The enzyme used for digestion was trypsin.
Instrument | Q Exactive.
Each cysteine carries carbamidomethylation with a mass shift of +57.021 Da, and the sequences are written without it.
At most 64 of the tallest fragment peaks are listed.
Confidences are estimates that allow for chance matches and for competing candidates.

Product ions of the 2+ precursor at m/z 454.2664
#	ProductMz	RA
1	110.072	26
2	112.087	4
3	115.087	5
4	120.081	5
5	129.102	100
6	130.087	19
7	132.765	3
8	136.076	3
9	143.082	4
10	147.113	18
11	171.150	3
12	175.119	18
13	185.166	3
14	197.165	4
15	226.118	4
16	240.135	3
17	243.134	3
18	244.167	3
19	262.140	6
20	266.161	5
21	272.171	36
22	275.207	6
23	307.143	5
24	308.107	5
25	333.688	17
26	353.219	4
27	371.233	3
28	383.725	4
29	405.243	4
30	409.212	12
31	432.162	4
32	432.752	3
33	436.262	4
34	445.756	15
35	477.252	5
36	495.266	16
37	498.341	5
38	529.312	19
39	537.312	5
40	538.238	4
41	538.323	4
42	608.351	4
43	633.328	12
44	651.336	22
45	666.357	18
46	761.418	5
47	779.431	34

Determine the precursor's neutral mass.
906.518 Da, found by subtracting 1.00728 from the m/z and multiplying the difference by 2.

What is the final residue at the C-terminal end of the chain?
Lysine (K)

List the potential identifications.
KIEKFDK
Assignment confidence: very high, 98%

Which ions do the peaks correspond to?
- immonium F, 120.081
- y1-H2O, 129.102
- y1-NH3, 130.087
- y1, 147.113
- y2, 262.140
- b3-H2O, 353.219
- b3, 371.233
- y3, 409.212
- precursor-NH3²⁺, 445.756
- y4, 537.312
- y5, 666.357
- b6, 761.418
- y6, 779.431

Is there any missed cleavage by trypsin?
The enzyme failed to cut after K1 and K4, giving a count of 2.

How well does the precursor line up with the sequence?
The error is +0.9 ppm, given a calculated m/z of 454.2660.

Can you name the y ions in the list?
y1, y2, y3, y4, y5 and y6.

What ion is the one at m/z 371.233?
That's b3 at m/z 371.233, in other words the first 3 residues (KIE), charge 1+.